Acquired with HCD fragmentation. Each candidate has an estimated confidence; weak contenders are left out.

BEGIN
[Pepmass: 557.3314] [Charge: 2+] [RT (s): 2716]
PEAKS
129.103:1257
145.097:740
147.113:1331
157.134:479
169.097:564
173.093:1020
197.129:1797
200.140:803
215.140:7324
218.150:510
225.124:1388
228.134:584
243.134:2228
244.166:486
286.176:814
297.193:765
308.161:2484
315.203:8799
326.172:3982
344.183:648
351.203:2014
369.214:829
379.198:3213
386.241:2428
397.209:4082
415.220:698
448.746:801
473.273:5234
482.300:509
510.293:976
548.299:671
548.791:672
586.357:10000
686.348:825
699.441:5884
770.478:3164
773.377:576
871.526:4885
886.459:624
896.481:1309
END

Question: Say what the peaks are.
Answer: 129.103 = y1-H2O, 145.097 = internal-TA-CO, 147.113 = y1, 169.097 = internal-AP, 173.093 = internal-TA, 200.140 = y2-H2O, 215.140 = a2, 218.150 = y2, 225.124 = b2-H2O, 228.134 = y5-H2O^2+, 243.134 = b2, 286.176 = internal-LTA, 297.193 = y3-H2O, 315.203 = y3, 326.172 = b3-H2O, 344.183 = b3, 369.214 = y4-NH3, 386.241 = y4, 397.209 = b4-H2O, 415.220 = b4, 473.273 = y5, 510.293 = b5-H2O, 586.357 = y6, 699.441 = y7, 770.478 = y8, 871.526 = y9

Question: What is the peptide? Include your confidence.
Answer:
1. ELTAILSAPAK (0.99)

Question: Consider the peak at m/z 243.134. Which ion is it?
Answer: At m/z 243.134 the ion is b2, which denotes the first 2 residues (EL), charge 1+.

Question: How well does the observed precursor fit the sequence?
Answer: The mass error is +3.7 ppm, as the calculated m/z is 557.3293.